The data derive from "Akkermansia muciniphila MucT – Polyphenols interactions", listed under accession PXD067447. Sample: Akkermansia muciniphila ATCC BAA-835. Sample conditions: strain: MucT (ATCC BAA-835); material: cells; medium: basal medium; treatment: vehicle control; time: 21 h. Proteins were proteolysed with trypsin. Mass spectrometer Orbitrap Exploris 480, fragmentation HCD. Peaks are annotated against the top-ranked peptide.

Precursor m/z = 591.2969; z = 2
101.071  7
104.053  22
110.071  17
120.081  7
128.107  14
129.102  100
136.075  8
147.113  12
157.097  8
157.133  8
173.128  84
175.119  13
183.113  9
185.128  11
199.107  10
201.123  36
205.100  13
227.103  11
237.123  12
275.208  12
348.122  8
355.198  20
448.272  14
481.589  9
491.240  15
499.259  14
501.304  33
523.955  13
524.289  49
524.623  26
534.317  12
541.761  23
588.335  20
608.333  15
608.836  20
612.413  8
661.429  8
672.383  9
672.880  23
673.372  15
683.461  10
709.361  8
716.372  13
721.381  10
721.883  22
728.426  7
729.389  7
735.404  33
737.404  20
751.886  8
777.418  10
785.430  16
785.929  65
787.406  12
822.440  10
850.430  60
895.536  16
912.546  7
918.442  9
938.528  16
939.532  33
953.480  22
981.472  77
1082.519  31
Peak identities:
m/z 147.113: y1
m/z 275.208: y2
m/z 501.304: y4
m/z 588.335: y5
m/z 735.404: y6
m/z 850.430: y7
m/z 981.472: y8
m/z 491.240: y8^2+
m/z 1082.519: y9
m/z 541.761: y9^2+
m/z 201.123: b2
m/z 129.102: y1-H2O
m/z 183.113: b2-H2O
m/z 173.128: a2
m/z 348.122: TMD internal
m/z 355.198: PEK internal
m/z 104.053: M immonium
m/z 120.081: F immonium
Top candidate: VTMDFSPEKK, firm
Mods: none | Chemical formula: C52H84N12O17S | Theoretical neutral mass: 1180.5798 Da | Precursor mass error: -0.5 ppm | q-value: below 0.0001 | Source protein: Permease YjgP/YjgQ family protein (Amuc_0318, B2UMV4) | Protein positions: 193-202 | Observed mass: 1180.579 Da | Order not shown by the fragments: P7-E8